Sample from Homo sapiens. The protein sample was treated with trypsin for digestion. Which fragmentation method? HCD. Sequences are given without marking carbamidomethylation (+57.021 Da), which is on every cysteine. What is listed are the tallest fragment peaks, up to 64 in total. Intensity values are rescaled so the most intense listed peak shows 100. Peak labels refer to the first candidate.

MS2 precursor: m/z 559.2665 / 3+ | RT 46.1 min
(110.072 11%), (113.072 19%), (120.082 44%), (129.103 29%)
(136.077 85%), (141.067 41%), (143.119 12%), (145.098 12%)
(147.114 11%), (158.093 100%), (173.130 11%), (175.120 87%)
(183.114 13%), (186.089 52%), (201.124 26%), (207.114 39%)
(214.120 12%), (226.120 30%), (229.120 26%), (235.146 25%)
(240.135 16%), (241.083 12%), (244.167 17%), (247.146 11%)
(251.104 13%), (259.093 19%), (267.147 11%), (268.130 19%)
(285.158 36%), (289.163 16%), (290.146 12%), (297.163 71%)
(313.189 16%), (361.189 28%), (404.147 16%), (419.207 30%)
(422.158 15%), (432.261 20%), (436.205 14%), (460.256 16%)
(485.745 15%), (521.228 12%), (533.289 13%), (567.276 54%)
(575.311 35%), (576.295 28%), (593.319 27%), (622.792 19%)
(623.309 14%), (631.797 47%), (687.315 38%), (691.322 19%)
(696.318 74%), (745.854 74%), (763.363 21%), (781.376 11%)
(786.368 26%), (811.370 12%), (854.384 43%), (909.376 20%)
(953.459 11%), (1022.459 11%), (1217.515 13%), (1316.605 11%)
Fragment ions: 158.093 (a2) | 175.120 (y1) | 136.077 (Y immonium) | 696.318 (y10²⁺) | 745.854 (y11²⁺) | 297.163 (y4²⁺) | 567.276 (y8²⁺) | 186.089 (b2) | 631.797 (y9²⁺) | 120.082 (F immonium) | 854.384 (y6-NH3) | 687.315 (y10-H2O²⁺) | 285.158 (b3) | 575.311 (y4-H2O) | 419.207 (internal-DFR) | 576.295 (y4-NH3) | 593.319 (y4) | 229.120 (internal-VE) | 201.124 (internal-VE-CO) | 259.093 (internal-EE) | 268.130 (b3-NH3) | 691.322 (y5-NH3) | 622.792 (y9-H2O²⁺) | 404.147 (internal-EEY-H2O) | 485.745 (y7²⁺) | 422.158 (internal-EEY) | 436.205 (y6²⁺) | 521.228 (internal-VEEY) | 290.146 (y2) | 241.083 (internal-EE-H2O) | 953.459 (y7-NH3) | 781.376 (y12²⁺) | 267.147 (b3-H2O)
Likeliest peptide: NAVEEYVYDFRDR
ID confidence: very high
Mods: none
Formula: C74H106N20O25
Monoisotopic mass: 1674.7638 Da
Bonds covered: 10 of 12
Protein: Heat shock 70 kDa protein 4L (HSPA4L, O95757)
Position in protein: 622-634
Neutral mass: 1674.778 Da